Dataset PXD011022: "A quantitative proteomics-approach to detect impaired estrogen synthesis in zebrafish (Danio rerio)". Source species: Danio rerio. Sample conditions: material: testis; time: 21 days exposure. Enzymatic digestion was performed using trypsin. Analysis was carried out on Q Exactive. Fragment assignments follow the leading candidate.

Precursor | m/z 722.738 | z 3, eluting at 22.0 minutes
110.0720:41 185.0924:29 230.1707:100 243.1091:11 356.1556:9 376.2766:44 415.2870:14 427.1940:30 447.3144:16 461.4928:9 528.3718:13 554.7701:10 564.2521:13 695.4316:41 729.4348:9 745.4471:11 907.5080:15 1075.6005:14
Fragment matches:
376.2766	y1 +K[+229.1629]
447.3144	y2 +A
695.4316	y4 +FT
907.5080	y6 +PD
1075.6005	y8 +PA
745.4471	y10++ +GK[+229.1629]
185.0924	b2 +[+42.0106]-AA
356.1556	b4 +GN
427.1940	b5 +A
564.2521	b6 +H
243.1091	int. AGN
415.2870	int. GK[+229.1629]
528.3718	int. IGK[+229.1629]
110.0720	imm. H
230.1707	intact tag
Peptide call: [+42.0106]-AAGNAHIGK[+229.1629]PAPDFTAK[+229.1629] (prob. 0.99)
Modifications: acetylation on the N-terminus, a TMT 6/10/11-plex tag on K9 and a TMT 6/10/11-plex tag on K17
Elemental formula: C92[13C]8H158N24[15N]2O27
Monoisotopic mass: 2165.1999 Da
Backbone bonds with an ion: 10 of 16
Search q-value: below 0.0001
Species: Danio rerio
Neutral mass: 2165.192 Da
Order taken from the database: A1-A2, G3-N4, G8-K9, P10-A11, P12-D13, F14-T15